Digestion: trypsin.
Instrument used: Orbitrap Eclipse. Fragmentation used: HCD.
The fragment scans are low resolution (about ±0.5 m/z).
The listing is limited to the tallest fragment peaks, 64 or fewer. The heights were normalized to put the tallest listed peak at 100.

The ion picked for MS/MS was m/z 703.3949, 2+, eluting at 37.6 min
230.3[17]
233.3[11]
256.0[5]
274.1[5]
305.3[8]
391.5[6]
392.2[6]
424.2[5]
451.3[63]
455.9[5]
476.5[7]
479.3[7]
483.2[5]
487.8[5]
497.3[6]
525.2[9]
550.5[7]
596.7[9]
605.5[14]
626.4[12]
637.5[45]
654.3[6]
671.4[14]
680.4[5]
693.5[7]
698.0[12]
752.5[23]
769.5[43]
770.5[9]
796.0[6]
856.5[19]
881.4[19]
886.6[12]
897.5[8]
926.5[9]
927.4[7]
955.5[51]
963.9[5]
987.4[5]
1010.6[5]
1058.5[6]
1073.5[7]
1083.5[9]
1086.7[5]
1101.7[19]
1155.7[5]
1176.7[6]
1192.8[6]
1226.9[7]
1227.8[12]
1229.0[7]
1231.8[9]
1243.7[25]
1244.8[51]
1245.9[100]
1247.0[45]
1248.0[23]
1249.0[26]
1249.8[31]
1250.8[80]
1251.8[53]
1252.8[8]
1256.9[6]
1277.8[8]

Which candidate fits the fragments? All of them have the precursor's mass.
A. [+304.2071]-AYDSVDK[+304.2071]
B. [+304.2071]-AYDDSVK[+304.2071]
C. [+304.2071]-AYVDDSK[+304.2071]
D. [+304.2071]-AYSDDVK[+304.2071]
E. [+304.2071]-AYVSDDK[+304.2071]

The peptide is [+304.2071]-AYDDSVK[+304.2071] (B).

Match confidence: very likely, 85%
Fragment assignments: y1 (451.3), y2 (550.5), a3 (626.4), y3 (637.5), b3 (654.3), y4 (752.5), b4 (769.5), b4 isotope (770.5), b5 (856.5), b6 (955.5)